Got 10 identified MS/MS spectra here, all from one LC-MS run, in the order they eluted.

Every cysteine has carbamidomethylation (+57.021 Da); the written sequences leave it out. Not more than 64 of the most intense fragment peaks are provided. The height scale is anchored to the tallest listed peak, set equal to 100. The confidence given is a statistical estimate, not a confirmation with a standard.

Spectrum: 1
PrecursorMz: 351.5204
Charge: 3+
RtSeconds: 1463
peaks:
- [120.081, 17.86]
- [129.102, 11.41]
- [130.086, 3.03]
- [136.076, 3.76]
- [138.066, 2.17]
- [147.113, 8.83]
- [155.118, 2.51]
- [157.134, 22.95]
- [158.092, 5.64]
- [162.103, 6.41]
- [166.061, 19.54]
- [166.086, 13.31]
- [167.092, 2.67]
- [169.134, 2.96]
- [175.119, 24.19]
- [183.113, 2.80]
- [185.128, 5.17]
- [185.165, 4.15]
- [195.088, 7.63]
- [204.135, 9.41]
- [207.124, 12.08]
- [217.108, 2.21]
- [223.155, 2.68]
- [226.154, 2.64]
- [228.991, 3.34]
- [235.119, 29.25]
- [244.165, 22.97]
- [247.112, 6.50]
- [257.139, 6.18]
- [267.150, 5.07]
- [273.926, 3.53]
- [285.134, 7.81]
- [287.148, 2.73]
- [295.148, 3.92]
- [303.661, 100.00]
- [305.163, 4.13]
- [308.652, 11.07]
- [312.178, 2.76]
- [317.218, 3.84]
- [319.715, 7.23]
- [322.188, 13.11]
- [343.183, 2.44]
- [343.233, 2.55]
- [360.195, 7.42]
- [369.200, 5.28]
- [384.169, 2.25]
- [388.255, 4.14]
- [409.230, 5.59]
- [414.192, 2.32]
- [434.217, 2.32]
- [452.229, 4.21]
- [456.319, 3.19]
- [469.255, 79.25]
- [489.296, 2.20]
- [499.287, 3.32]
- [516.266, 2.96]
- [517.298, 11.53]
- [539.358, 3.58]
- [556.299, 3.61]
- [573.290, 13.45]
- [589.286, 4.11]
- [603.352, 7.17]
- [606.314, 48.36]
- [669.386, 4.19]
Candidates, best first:
* VM(+15.99)HIFPHR (very likely)
Elemental formula: C48H73N15O10S | Precursor mass error: +0.8 ppm | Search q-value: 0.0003
Fragment ions: 175.12: y1; 120.08: imm F; 247.11: b2; 158.09: y1-NH3; 409.23: y3; 669.39: y5; 295.15: y2-NH3; 556.30: y4; 183.11: b2-CH4SO; 312.18: y2; 384.17: b3

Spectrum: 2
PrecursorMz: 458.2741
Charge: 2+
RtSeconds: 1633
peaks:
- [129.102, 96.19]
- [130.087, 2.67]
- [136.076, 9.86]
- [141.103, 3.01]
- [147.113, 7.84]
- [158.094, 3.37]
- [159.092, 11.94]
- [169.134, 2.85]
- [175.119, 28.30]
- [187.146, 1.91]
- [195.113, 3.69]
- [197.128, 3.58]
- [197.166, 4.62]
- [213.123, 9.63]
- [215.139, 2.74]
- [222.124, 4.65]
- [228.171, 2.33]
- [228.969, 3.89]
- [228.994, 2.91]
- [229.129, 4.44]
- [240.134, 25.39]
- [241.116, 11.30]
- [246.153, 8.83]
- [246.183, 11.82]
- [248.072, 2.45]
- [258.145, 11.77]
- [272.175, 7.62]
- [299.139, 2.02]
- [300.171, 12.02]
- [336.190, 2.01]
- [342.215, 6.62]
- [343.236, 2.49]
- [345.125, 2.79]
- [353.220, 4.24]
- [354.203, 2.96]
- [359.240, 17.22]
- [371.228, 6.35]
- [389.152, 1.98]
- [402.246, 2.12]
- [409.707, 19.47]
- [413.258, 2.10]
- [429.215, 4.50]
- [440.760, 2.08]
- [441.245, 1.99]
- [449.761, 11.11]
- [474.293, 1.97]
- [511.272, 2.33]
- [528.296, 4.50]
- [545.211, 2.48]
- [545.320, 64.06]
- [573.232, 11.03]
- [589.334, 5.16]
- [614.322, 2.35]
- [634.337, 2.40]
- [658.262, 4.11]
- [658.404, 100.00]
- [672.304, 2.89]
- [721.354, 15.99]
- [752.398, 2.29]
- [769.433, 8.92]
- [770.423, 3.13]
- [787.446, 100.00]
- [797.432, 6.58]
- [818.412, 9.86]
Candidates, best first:
* KEIWLAR (near certain)
Elemental formula: C43H70N12O10 | Precursor mass error: -0.2 ppm | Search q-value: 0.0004
Fragment ions: 658.40: y5; 787.45: y6; 545.32: y4; 175.12: y1; 240.13: b2-H2O; 359.24: y3; 300.17: int IW; 159.09: imm W; 258.15: b2; 241.12: b2-NH3; 449.76: prec-NH3++; 769.43: y6-H2O; 246.15: y2; 272.18: int IW-CO; 342.22: y3-NH3; 371.23: b3; 429.22: int EIW; 528.30: y4-NH3; 229.13: y2-NH3; 353.22: b3-H2O; 158.09: y1-NH3; 770.42: y6-NH3; 354.20: b3-NH3; 343.24: a3
Further peaks fit a co-eluting peptide: VPSCLDVK/2 at m/z 459.24, with 147.11: y1; 197.13: b2; 246.18: y2; 474.29: y4; 672.30: b6; 721.35: y6; 818.41: y7

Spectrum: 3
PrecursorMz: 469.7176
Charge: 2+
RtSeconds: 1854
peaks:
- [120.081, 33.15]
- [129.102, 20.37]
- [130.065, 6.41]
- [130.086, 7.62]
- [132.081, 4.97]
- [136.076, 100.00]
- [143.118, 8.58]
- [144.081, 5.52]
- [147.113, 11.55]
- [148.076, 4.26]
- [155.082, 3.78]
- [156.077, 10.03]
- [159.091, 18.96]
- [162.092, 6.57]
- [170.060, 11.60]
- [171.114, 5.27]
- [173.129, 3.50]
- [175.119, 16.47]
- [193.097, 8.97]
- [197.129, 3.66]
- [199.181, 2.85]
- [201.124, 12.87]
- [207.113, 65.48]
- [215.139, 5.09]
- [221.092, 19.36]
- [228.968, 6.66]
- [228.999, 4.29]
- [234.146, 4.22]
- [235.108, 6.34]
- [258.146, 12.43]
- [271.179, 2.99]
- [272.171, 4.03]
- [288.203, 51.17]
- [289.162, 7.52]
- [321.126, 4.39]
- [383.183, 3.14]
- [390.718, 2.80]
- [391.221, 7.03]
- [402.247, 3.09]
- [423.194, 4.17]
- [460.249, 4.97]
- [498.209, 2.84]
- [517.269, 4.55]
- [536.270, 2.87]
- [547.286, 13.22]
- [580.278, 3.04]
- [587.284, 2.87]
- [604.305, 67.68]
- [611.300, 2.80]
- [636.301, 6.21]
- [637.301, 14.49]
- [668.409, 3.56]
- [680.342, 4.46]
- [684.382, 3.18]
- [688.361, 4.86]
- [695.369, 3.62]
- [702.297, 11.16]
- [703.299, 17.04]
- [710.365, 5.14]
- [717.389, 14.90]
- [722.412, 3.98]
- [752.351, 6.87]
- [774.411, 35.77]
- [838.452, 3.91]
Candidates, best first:
* WSEIM(+15.99)EK (very likely)
Elemental formula: C41H63N9O14S | Precursor mass error: -0.9 ppm | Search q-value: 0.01
Fragment ions: 129.10: y1-H2O; 159.09: imm W; 258.15: y2-H2O; 147.11: y1; 130.09: y1-NH3; 752.35: y6; 423.19: y3; 536.27: y4

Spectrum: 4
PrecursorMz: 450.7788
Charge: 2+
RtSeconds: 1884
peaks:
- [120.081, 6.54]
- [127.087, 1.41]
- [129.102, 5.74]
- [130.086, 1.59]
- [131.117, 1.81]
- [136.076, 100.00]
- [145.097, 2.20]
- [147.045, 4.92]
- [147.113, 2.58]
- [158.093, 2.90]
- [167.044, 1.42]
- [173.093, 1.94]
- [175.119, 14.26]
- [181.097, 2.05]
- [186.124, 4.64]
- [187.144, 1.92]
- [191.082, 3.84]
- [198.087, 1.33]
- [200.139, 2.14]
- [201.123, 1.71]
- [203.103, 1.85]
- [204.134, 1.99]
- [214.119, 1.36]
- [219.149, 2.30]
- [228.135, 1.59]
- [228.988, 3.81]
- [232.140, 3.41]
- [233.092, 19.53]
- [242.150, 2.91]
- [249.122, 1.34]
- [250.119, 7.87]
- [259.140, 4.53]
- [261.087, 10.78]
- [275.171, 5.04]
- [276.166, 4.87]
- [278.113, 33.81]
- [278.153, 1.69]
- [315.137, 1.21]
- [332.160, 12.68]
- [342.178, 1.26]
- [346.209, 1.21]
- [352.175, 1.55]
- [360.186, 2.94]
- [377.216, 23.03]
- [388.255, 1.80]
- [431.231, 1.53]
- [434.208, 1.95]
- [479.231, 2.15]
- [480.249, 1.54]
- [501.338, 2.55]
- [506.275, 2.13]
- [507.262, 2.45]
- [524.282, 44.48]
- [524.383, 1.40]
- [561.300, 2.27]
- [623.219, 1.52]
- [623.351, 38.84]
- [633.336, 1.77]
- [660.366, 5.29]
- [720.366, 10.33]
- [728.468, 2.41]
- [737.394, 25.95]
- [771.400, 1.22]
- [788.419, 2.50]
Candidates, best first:
* ATNILIAGK (very likely)
Elemental formula: C40H73N11O12 | Precursor mass error: -1.1 ppm | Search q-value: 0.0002
Fragment ions: 129.10: y1-H2O; 275.17: y3; 186.12: y2-H2O; 259.14: a3; 147.11: y1; 501.34: y5; 728.47: y7; 145.10: a2; 204.13: y2; 173.09: b2; 388.26: y4; 130.09: y1-NH3
Further peaks fit a co-eluting peptide: YNVFTTR/2 at m/z 450.73, with 175.12: y1; 276.17: y2; 278.11: b2; 377.22: y3; 524.28: y4; 623.35: y5; 737.39: y6

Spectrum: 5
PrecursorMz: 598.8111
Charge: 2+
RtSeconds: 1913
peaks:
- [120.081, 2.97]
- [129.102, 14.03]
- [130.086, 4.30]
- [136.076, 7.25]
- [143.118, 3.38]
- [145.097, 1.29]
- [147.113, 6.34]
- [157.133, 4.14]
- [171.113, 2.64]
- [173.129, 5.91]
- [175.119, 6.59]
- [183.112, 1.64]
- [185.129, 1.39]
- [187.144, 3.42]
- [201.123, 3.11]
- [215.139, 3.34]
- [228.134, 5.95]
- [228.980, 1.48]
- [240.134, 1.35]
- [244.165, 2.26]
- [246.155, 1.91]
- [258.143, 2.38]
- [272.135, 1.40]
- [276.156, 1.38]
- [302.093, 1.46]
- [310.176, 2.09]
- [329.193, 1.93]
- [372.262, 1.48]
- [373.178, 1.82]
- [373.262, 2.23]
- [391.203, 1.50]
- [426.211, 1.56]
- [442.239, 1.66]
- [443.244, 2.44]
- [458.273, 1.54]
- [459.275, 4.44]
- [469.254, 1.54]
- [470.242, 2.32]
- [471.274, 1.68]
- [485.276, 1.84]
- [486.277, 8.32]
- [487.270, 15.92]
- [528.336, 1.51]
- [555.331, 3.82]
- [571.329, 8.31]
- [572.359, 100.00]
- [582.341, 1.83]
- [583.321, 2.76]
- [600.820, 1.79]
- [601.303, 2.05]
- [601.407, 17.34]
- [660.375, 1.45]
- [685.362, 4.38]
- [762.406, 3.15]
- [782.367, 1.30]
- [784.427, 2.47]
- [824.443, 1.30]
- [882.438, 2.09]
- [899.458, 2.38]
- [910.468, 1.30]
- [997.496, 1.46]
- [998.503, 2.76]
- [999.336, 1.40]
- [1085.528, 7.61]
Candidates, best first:
* ISSSYGVLNEK (very likely)
Elemental formula: C52H85N13O19 | Precursor mass error: -0.7 ppm | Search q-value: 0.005
Fragment ions: 129.10: y1-H2O; 136.08: imm Y; 147.11: y1; 173.13: a2; 130.09: y1-NH3; 201.12: b2; 258.14: y2-H2O; 485.28: y4-H2O; 373.18: y3-NH3; 183.11: b2-H2O; 276.16: y2

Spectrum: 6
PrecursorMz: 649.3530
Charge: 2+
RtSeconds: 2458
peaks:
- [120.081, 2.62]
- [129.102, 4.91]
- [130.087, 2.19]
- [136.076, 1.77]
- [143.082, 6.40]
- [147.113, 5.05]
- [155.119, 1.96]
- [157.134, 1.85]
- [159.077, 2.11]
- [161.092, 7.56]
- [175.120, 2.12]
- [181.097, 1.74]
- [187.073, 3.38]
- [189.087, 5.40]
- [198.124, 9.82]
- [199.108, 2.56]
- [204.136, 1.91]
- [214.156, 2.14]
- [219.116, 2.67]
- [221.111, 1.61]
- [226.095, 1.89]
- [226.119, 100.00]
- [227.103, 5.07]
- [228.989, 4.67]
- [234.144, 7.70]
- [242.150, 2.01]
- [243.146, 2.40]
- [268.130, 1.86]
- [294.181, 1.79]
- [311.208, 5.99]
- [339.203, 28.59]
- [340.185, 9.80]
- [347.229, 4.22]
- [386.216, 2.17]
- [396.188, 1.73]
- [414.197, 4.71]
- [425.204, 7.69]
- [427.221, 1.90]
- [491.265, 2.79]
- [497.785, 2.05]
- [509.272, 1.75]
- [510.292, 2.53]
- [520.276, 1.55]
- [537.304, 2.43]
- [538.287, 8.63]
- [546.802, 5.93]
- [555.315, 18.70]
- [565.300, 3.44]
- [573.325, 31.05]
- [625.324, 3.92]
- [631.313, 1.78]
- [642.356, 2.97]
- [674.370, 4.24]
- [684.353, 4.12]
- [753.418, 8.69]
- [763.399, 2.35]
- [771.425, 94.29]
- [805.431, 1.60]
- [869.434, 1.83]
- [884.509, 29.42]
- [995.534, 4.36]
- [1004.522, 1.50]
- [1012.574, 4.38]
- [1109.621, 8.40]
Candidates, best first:
* STPQIPTPEISK (near certain)
Elemental formula: C57H96N14O20 | Precursor mass error: -0.8 ppm | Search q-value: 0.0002
Fragment ions: 226.12: int PQ; 771.43: y7; 573.33: y5; 884.51: y8; 339.20: int PQI; 555.32: y10++; 198.12: int PQ-CO; 340.19: int PEI; 753.42: y7-H2O; 538.29: int PTPEI; 1109.62: y10; 234.14: y2; 425.20: int PTPE; 161.09: a2; 546.80: y10-NH3++; 189.09: b2; 227.10: int PE; 147.11: y1; 129.10: y1-H2O; 414.20: b4; 1012.57: y9; 995.53: y9-NH3; 674.37: y6; 347.23: y3; 625.32: int PTPEIS; 199.11: int TP; 537.30: int PQIPT; 130.09: y1-NH3; 386.22: y7++; 214.16: int QI-CO; 497.79: y9-H2O++; 242.15: int QI; 427.22: int PEIS; 268.13: b3-H2O; 509.27: b5-H2O; 181.10: int TP-H2O; 396.19: b4-H2O

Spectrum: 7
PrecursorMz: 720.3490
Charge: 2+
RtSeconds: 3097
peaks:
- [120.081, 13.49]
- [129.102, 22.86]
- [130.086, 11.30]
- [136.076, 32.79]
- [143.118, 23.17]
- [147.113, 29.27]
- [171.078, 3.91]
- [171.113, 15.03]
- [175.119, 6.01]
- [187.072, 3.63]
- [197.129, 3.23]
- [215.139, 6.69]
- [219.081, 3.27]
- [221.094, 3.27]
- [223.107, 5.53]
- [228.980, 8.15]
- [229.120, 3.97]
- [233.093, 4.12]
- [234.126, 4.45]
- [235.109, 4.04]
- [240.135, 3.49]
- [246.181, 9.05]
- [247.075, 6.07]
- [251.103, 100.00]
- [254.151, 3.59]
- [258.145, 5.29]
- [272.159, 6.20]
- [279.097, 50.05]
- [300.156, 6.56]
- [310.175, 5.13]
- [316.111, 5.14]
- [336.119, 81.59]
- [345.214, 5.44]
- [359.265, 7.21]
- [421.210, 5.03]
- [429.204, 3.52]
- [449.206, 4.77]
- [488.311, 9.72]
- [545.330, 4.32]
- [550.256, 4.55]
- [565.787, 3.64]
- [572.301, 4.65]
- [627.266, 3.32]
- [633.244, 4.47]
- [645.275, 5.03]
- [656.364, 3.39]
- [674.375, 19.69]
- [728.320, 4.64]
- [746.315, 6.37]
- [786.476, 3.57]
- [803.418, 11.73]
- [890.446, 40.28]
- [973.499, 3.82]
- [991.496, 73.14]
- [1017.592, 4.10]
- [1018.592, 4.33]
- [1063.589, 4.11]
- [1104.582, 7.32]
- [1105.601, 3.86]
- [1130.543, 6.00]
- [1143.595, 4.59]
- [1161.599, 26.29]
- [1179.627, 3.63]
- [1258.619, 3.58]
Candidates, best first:
* DYGLTSEGEELVK (near certain)
Elemental formula: C62H98N14O25 | Precursor mass error: +0.5 ppm | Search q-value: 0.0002
Fragment ions: 251.10: a2; 336.12: b3; 991.50: y9; 279.10: b2; 890.45: y8; 136.08: imm Y; 147.11: y1; 1161.60: y11; 143.12: int GL-CO; 129.10: y1-H2O; 674.38: y6; 171.11: int GL; 803.42: y7; 130.09: y1-NH3; 488.31: y4; 246.18: y2; 1104.58: y10; 359.27: y3; 215.14: int LT; 272.16: int GLT; 421.21: a4; 449.21: b4; 572.30: y11-H2O++; 1143.60: y11-H2O; 550.26: b5; 187.07: int EG; 254.15: int GLT-H2O; 656.36: y6-H2O; 221.09: int YG; 197.13: int LT-H2O

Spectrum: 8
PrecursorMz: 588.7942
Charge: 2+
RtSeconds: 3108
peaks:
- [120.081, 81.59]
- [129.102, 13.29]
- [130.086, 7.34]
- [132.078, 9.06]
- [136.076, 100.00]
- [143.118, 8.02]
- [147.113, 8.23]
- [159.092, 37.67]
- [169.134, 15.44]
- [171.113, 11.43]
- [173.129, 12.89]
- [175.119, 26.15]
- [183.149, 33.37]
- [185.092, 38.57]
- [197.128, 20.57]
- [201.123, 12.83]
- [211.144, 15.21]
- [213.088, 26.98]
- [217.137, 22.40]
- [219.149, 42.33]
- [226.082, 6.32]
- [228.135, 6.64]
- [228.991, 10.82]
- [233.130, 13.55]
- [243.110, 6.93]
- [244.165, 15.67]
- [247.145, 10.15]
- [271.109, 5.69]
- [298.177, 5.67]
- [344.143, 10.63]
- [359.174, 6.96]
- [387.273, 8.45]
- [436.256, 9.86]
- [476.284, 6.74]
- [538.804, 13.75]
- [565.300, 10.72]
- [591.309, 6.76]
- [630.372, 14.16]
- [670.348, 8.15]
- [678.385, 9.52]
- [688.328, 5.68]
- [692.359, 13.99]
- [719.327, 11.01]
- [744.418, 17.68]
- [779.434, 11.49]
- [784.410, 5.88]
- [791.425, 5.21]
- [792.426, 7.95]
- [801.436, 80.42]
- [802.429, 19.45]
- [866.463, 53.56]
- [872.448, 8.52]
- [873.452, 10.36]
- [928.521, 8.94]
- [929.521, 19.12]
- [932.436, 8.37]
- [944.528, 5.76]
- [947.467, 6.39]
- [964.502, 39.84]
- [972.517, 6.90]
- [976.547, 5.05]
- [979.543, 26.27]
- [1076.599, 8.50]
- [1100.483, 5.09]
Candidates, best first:
* DPYGNGWLVR (near certain)
Elemental formula: C54H77N15O15 | Precursor mass error: +1.3 ppm | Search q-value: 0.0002
Fragment ions: 136.08: imm Y; 801.44: y7; 964.50: y8; 185.09: a2; 159.09: imm W; 213.09: b2; 175.12: y1; 744.42: y6; 630.37: y5; 387.27: y3; 947.47: y8-NH3; 784.41: y7-NH3

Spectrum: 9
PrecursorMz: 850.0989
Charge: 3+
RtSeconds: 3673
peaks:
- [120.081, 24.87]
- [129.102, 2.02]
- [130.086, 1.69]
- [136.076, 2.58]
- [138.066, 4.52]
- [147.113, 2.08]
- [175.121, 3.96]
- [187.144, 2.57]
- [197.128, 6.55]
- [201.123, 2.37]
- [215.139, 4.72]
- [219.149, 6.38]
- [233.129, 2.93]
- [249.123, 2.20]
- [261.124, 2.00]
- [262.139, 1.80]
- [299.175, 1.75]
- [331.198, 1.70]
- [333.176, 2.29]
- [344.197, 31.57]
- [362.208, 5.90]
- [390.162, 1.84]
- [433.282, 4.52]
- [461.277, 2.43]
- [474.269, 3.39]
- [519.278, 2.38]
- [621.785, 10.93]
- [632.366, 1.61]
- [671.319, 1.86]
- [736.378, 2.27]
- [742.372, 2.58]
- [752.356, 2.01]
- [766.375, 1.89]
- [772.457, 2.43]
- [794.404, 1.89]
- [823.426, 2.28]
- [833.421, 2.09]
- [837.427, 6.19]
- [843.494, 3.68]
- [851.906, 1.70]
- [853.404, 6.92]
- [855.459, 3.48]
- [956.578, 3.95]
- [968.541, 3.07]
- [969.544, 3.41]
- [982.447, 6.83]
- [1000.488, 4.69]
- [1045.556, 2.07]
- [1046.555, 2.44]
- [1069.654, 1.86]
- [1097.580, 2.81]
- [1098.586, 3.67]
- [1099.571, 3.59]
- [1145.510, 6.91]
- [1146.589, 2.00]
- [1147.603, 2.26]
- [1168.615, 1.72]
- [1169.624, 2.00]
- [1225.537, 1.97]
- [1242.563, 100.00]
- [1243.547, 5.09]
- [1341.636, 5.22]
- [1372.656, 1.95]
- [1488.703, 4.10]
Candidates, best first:
* VIREEDLLEASM(+15.99)TGDLQLSVADK (very likely)
Elemental formula: C107H182N28O41S | Precursor mass error: +0.4 ppm | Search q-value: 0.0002
Fragment ions: 1098.59: b9 isotope; 855.46: b7; 969.54: b8 isotope; 968.54: b8; 1097.58: b9; 742.37: b6; 1046.56: y10 isotope; 519.28: y5; 333.18: y3; 1147.60: y11 isotope; 147.11: y1; 1045.56: y10; 129.10: y1-H2O; 1169.62: b10 isotope; 1146.59: y11; 262.14: y2; 1168.62: b10; 130.09: y1-NH3; 632.37: y6

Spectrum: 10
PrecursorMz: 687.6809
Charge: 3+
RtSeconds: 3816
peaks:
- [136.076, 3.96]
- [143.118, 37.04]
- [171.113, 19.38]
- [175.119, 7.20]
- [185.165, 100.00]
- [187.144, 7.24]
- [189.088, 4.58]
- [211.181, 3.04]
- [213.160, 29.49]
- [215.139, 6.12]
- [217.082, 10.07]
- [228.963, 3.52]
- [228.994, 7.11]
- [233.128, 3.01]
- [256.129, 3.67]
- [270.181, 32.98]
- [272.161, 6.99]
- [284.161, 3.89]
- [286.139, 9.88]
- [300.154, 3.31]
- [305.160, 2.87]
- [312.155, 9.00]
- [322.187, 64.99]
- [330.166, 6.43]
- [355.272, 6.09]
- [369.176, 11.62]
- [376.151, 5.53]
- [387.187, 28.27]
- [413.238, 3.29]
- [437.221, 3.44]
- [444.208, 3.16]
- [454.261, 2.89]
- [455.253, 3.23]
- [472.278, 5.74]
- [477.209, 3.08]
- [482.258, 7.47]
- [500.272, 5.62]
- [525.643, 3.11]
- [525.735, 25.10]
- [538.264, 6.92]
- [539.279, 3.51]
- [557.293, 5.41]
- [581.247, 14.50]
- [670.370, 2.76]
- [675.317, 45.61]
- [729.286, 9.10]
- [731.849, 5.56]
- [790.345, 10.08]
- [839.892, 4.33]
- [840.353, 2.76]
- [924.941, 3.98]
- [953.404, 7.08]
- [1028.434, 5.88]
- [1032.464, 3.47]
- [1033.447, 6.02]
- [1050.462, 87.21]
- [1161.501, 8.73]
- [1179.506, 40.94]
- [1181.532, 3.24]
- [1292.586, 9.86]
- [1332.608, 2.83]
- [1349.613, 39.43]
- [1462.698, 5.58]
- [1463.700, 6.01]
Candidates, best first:
* LVGIDTLGIEPYDHTDFR (near certain)
Elemental formula: C93H141N23O30 | Precursor mass error: -0.3 ppm | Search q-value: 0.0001
Fragment ions: 185.17: a2; 1050.46: y8; 322.19: y2; 675.32: y5; 1179.51: y9; 1349.61: y11; 143.12: int GI-CO; 270.18: b3; 213.16: b2; 387.19: int GIDT; 525.74: y8++; 171.11: int GI; 581.25: y9-H2O++; 790.35: y6; 217.08: int DT; 286.14: int GID; 1292.59: y10; 729.29: int PYDHTD; 312.16: int IDT-H2O; 1161.50: y9-H2O; 187.14: int TL-CO; 175.12: y1; 953.40: y7; 272.16: int TLG; 538.26: y4; 330.17: int IDT; 215.14: int TL; 1033.45: y8-NH3; 1463.70: y12 isotope; 1462.70: y12; 731.85: y12++; 376.15: int PYD; 189.09: int DT-CO; 839.89: y14++; 924.94: y16++; 136.08: imm Y; 1032.46: y8-H2O; 437.22: y3; 300.15: int GIE; 413.24: int LGIE; 477.21: y7++; 305.16: y2-NH3

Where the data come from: Sample conditions: organism: Metallosphaera javensis; material: whole cells; treatment: none (host monoculture). Digestion protease: trypsin. Instrument: Orbitrap Exploris 480, HCD.